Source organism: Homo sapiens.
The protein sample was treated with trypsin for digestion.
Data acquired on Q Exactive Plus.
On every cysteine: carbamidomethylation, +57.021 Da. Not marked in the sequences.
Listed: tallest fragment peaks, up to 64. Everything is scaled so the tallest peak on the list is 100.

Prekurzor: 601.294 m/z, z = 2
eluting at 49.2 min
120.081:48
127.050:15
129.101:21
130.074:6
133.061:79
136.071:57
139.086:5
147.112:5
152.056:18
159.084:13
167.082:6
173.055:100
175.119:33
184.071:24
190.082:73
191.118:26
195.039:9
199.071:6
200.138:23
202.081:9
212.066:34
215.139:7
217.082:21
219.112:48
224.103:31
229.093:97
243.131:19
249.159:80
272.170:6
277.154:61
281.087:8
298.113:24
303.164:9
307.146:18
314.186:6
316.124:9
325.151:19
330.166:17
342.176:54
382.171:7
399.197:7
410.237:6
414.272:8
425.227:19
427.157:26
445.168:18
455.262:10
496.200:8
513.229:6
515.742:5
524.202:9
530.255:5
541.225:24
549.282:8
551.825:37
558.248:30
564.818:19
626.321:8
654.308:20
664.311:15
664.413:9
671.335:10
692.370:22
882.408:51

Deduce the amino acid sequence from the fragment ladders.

Precursor neutral mass is 1200.573 Da (m/z 601.294, charge state 2+).

y series (read from the C-terminus; start 19.018, water plus a proton):
y1 133.061: +114.043 = N
y2 190.082: +57.021 = G
y3 303.164: +113.082 = L/I
Delta mass, final y ion to intact peptide (MH+): 898.42 = residues left unassigned

The b series is read from the N-terminus and starts from a proton (1.007):
b2 229.093: +228.086 = a gap that could be M + P, or N + N
b3 316.124: +87.031 = S
b4 445.168: +129.044 = E
b5 558.248: +113.080 = L/I
b6 671.335: +113.087 = L/I

The complement of y 303.164 lies 228.09 from b 671.335: a gap that could be M + P, or N + N

Result: [228.086]SELL[228.09]LGN, incomplete where a mass is shown. L stands for leucine or isoleucine, which have the same mass.

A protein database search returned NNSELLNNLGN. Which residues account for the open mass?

228.086 Da is NN, whose residues add up to 228.086.
228.09 Da is NN, whose residues add up to 228.086.
Its calculated mass is 1200.573 Da, and the precursor gives 1200.573.

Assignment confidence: 0.99
Fragment assignments:
  133.061 y1
  173.055 y2-NH3
  190.082 y2
  212.066 b2-NH3
  229.093 b2
  298.113 b3-H2O
  303.164 y3
  316.124 b3
  330.166 internal-SEL
  342.176 internal-LNN
  399.197 y4-H2O
  427.157 b4-H2O
  445.168 b4
  455.262 internal-LLNN
  530.255 a5
  541.225 b5-NH3
  558.248 b5
  654.308 b6-NH3
  671.335 b6